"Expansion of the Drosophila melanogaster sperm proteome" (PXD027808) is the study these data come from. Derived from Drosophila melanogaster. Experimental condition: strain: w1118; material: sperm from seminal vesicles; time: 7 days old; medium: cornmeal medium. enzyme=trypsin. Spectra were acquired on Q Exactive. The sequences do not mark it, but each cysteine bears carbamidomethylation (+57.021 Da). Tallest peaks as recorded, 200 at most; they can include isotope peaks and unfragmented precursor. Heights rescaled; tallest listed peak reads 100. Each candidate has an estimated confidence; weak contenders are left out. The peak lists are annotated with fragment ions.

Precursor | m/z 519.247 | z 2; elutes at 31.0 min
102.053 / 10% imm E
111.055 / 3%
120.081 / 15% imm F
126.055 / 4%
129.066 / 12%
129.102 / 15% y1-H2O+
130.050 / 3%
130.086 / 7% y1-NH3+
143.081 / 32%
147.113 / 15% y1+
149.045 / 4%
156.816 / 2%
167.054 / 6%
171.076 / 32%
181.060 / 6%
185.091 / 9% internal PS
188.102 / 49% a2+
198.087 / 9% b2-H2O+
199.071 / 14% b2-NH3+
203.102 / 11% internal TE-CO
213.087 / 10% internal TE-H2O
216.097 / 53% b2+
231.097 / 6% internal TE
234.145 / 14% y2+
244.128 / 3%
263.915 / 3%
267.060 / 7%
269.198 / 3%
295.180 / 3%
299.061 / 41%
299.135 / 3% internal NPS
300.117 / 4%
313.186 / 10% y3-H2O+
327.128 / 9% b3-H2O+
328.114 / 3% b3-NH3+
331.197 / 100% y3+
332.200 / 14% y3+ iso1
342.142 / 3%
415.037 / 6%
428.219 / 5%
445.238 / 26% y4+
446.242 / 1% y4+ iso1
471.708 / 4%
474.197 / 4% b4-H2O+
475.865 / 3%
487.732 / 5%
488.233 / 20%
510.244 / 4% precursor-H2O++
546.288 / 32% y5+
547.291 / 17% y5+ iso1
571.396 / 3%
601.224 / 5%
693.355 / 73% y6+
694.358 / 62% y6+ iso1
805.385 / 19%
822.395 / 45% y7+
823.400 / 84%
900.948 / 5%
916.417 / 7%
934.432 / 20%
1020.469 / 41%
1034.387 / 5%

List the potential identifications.
NTEFTNPSK (very strong, 99%)

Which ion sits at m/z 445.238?
m/z 445.238 represents y4+, namely the last 4 residues (NPSK), charge 1+.

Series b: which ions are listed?
b2.

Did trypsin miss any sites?
Missed sites: 0.